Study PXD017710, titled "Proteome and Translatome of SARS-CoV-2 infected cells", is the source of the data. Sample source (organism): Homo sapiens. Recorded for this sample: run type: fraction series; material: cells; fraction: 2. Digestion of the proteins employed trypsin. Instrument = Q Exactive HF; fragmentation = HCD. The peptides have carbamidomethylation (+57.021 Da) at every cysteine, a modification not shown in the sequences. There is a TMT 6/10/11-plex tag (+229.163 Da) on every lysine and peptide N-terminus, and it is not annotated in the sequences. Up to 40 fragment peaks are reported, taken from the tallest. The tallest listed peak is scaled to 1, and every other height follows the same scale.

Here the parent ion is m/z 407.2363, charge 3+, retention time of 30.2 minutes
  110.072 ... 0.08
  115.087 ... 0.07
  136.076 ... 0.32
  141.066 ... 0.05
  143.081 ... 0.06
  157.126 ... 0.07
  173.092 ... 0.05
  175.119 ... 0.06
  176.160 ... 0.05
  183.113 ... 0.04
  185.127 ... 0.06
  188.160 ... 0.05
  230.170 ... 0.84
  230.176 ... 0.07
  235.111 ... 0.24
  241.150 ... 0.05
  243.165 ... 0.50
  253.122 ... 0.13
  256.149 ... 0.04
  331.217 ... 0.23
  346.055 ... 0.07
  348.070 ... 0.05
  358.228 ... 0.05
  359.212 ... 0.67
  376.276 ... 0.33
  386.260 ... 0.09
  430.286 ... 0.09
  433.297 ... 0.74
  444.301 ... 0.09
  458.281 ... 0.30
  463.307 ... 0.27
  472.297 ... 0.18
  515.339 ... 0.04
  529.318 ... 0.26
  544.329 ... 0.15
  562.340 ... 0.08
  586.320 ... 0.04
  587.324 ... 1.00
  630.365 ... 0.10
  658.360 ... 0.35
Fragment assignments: 230.170 is cleaved tag | 331.217 is a1 | 359.212 is b1 | 376.276 is y1 | 433.297 is y2 | 444.301 is a2 | 472.297 is b2 | 544.329 is y3-H2O | 562.340 is y3 | 587.324 is b3 | 630.365 is a4 | 658.360 is b4
Possible peptides: {"EIDAEGK": "99%"}
Elemental formula: C47[13C]8H92N10[15N]2O18; Precursor error: +0.7 ppm; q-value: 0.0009; Source protein: Mitochondrial import receptor subunit TOM70 (TOMM70, O94826); Protein positions: 320-326; Neutral mass: 1218.687 Da